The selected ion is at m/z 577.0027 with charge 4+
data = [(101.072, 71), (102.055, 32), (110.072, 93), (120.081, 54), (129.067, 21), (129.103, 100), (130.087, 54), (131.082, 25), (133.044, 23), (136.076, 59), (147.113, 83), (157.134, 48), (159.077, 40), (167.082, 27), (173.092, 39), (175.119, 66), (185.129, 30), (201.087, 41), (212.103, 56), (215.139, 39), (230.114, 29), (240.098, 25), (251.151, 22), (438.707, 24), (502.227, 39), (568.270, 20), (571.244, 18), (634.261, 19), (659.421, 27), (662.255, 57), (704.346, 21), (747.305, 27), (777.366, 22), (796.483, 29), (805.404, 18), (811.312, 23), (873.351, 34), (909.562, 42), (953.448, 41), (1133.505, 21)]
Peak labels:
147.11 y1 +K
777.37 y6
502.23 b4
662.26 b5 +C(cam)
873.35 b7 +PN
129.10 y1-18
130.09 y1-17
634.26 a5
101.07 immonium Q
102.06 immonium E
110.07 immonium H
120.08 immonium F
133.04 immonium C(cam)
Sequences that fit:
- TRDEC(cam)PNPNC(cam)GAGVFM(ox)AQHK: probable, 90%
PTMs: carbamidomethylation on C5, carbamidomethylation on C10 and oxidation on M16
Explained intensity: 44%
Backbone bonds with an ion: 5 of 19
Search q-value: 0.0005
Measured neutral mass: 2303.982 Da
Order taken from the database: T1-E4, P6-N7, P8-V14, F15-H19

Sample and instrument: Sampled organism(s): Trypanosoma brucei. Experimental condition: material: cells; time: bloodstream form. Proteolysis: trypsin. For these measurements the instrument was Q Exactive. Fragment m/z values are singly charged equivalents where a charge could be assigned, and as recorded otherwise.